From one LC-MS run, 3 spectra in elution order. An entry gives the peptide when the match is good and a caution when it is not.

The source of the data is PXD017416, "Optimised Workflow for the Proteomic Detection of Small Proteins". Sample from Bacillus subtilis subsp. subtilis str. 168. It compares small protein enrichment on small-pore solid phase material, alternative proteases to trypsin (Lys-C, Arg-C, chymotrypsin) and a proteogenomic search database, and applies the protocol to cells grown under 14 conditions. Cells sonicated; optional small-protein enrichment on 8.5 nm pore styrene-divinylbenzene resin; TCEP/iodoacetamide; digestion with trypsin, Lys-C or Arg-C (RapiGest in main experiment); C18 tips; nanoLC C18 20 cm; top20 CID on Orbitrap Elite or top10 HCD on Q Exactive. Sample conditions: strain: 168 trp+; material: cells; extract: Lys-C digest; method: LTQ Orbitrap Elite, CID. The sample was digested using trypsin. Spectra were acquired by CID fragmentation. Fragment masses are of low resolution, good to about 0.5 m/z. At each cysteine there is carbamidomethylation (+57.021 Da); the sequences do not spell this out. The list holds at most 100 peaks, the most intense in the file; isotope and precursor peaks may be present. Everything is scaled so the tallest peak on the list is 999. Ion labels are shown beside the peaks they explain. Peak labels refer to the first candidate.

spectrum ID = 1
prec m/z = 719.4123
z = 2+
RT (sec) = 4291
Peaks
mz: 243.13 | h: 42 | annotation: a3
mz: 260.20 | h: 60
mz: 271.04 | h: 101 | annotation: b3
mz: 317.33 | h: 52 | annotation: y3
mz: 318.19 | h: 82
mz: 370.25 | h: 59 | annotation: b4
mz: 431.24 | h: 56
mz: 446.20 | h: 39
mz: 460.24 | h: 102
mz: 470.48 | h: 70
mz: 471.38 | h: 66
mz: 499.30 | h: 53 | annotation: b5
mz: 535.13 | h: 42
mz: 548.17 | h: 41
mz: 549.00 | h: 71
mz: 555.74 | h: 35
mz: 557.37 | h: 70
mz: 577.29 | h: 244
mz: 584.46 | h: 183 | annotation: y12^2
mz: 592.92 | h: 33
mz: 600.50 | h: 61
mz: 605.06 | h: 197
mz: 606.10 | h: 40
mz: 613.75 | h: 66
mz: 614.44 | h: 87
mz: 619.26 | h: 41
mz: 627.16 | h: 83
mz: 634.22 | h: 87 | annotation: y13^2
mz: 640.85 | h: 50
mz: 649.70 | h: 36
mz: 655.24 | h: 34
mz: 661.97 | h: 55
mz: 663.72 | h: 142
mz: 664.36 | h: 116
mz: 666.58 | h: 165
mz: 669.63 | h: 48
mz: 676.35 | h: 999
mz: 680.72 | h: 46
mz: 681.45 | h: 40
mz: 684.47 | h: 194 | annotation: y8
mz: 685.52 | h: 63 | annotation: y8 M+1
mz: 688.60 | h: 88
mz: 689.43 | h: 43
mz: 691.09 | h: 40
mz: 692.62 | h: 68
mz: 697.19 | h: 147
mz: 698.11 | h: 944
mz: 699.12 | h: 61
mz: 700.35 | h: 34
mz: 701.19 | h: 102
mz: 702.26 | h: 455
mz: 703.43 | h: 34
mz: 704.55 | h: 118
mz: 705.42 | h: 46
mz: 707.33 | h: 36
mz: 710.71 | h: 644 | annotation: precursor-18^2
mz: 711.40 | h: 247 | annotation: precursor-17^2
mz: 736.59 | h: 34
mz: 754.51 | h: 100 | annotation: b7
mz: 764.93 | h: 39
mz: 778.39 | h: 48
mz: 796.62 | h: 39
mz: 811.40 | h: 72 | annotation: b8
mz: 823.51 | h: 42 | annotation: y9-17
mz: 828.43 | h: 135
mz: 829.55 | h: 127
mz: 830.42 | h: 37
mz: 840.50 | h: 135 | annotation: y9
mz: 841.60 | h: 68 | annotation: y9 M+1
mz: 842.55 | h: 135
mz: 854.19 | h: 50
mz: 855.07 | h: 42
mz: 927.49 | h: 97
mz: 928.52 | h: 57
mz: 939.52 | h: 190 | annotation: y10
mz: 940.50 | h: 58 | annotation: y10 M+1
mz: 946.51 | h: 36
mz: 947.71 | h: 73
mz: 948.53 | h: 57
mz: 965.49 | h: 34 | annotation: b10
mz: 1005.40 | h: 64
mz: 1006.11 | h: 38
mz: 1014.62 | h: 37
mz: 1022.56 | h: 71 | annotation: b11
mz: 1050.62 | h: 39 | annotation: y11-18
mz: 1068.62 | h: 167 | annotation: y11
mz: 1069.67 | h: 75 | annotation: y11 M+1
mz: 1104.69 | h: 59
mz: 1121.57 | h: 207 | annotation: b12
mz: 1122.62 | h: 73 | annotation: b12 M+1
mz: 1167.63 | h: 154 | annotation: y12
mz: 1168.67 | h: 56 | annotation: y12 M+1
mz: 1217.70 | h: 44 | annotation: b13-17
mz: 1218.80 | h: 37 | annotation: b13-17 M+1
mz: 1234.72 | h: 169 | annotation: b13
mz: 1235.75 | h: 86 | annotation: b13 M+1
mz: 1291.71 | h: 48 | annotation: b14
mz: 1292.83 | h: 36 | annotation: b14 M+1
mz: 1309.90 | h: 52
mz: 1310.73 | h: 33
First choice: (+43.01)-GAVVEVRGPGGVIGK
Conf.: 0.70
Lower-ranked matches: other - 0.30
Observed mass: 1436.810 Da

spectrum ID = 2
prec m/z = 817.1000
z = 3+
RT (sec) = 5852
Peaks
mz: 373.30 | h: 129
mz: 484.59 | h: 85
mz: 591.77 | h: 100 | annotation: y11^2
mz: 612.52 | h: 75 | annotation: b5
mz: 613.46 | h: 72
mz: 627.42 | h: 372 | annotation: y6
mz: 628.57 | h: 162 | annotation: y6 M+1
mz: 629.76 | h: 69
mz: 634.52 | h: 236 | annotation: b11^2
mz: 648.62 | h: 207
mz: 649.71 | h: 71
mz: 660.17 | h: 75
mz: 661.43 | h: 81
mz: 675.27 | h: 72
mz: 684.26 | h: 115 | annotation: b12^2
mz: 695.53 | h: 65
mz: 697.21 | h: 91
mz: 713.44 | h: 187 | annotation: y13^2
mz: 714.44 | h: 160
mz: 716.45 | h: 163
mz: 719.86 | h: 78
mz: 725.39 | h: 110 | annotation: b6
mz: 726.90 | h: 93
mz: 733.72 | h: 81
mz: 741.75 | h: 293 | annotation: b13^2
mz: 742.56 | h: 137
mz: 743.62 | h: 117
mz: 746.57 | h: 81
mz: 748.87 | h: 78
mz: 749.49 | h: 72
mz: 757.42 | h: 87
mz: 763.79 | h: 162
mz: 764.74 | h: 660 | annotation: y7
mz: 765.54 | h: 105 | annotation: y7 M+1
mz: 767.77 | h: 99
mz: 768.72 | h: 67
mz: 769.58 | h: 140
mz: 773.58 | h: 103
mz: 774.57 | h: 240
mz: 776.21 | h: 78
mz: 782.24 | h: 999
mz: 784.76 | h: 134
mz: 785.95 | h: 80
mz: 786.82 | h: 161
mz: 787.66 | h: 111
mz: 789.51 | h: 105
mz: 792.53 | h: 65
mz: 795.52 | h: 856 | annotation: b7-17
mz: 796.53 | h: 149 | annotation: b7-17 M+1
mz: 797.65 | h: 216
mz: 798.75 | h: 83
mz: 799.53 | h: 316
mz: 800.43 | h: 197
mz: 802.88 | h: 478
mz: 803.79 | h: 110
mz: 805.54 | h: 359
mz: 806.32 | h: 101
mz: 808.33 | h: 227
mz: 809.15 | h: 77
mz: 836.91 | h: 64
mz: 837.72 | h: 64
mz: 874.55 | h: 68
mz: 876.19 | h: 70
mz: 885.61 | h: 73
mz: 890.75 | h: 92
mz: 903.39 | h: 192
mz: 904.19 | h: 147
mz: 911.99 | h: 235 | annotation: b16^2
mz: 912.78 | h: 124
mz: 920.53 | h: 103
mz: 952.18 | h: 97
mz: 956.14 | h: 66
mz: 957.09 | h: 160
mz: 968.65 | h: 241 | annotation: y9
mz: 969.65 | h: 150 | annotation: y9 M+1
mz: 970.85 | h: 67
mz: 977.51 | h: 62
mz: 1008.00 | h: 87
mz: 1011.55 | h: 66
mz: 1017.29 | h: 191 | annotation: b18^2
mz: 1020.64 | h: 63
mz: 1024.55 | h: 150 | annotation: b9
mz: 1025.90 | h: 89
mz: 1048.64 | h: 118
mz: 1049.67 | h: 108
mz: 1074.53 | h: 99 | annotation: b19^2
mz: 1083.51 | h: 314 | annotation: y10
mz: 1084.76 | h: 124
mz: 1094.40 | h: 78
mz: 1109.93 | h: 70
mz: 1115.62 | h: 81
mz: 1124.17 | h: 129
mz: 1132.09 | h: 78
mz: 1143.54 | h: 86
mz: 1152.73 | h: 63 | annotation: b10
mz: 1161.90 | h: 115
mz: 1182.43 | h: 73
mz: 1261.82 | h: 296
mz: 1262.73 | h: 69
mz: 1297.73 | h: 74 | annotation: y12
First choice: (+43.01)-AVIERISPDKDVDGFHPLNVGK
Conf.: 0.70
Lower-ranked matches: other - 0.30
Observed mass: 2448.278 Da

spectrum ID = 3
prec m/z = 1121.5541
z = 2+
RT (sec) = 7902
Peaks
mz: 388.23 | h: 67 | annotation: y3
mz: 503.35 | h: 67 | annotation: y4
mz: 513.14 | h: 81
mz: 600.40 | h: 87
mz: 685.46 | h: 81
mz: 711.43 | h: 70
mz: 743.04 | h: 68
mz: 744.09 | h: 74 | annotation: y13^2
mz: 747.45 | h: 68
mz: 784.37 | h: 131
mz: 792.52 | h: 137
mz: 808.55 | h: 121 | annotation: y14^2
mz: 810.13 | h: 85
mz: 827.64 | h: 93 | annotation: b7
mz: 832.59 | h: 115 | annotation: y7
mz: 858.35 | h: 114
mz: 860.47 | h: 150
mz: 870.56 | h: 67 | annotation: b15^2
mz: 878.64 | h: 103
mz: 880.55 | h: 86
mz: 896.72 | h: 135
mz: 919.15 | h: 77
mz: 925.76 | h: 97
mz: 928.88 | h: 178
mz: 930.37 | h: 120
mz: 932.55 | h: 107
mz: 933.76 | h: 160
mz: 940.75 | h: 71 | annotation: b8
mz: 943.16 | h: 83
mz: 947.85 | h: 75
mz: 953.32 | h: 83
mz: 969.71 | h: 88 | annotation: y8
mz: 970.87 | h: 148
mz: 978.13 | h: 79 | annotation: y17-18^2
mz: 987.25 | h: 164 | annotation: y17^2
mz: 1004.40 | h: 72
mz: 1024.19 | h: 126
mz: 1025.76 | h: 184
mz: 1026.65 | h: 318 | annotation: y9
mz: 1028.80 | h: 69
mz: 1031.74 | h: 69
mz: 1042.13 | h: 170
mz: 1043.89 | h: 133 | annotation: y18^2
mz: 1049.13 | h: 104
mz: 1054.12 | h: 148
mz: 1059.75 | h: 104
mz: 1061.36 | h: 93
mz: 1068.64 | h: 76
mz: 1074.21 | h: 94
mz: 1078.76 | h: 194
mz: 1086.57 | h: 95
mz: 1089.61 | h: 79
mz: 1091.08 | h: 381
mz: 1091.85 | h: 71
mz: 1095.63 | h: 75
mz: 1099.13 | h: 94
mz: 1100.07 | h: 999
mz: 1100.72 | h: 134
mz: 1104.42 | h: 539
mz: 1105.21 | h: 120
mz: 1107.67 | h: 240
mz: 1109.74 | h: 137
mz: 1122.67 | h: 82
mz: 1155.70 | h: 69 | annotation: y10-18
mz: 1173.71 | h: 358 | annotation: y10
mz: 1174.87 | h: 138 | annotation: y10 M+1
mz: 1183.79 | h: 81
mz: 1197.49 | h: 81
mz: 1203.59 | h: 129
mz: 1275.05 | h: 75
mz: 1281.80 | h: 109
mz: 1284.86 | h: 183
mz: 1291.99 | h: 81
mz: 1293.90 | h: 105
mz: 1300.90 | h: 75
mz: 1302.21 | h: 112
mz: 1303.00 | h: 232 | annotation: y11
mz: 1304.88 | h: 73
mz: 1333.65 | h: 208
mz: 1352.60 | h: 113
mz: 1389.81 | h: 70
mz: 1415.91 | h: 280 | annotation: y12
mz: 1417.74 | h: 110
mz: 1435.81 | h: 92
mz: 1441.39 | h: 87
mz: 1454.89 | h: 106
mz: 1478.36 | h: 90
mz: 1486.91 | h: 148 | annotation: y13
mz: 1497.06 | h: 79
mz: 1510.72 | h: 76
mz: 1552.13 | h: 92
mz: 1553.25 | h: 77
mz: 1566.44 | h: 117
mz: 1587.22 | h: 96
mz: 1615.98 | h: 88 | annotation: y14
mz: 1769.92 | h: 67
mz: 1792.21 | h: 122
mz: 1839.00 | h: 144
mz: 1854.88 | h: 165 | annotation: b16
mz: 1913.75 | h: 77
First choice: (+43.01)-LIENNEALEFGHSLEDQIK
Conf.: 0.85
Lower-ranked matches: other - 0.15
Molecular formula: C97H152N26O35
Explained intensity: 23%
Observed mass: 2241.094 Da